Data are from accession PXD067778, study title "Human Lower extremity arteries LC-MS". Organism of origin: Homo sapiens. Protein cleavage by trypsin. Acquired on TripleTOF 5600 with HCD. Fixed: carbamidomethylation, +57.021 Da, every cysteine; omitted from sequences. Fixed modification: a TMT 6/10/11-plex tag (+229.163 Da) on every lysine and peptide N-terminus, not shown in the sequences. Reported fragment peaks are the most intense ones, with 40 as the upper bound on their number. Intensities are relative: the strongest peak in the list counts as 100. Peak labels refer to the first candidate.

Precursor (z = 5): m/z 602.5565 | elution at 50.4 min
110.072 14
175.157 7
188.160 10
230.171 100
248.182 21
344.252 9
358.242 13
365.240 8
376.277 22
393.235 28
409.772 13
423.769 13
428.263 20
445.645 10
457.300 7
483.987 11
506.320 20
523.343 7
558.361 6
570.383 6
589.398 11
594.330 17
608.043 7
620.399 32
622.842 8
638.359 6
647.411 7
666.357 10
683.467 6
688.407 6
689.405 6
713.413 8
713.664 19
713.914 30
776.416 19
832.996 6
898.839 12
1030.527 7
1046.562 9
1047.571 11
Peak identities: cleaved tag = 230.17, y1 = 376.28, b3++ = 423.77, y5+++ = 445.65, y6+++ = 483.99, y2-NH3 = 506.32, y2 = 523.34, b6++ = 594.33, y10+++ = 608.04, y3 = 620.40, b7++ = 622.84, y12+++ = 689.41
Top candidate: QKMPEDGLSDDKKPFK - 99%
Theoretical neutral mass: 3007.7391 Da
Precursor error: +2.3 ppm
Explained intensity: 44%
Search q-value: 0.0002
Source protein: Caldesmon (CALD1, Q05682)
Organism: Homo sapiens
Neutral mass: 3007.746 Da
Stretches of unproven order: Q1-M3, E5-D6, L8-D10